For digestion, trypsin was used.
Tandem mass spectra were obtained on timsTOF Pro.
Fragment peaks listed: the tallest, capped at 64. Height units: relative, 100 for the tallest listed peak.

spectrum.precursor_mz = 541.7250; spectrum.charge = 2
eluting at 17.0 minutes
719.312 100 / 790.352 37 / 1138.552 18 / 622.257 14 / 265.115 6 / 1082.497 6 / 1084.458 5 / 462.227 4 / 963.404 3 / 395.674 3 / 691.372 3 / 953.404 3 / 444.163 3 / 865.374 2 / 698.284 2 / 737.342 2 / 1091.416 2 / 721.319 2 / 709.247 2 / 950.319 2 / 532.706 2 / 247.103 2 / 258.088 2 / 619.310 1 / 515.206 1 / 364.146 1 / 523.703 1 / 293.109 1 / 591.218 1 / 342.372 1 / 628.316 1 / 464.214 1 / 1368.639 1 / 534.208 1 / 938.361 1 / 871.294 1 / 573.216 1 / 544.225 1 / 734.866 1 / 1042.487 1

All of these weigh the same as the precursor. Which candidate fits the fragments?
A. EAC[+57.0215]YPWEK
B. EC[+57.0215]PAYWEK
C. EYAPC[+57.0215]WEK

C

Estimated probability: 99%
Identified fragments: 258.088 int PC[+57.0215], 265.115 a2, 293.109 b2, 364.146 b3, 395.674 y6(2+), 444.163 int PC[+57.0215]W, 462.227 y3, 622.257 y4, 719.312 y5, 790.352 y6, 953.404 y7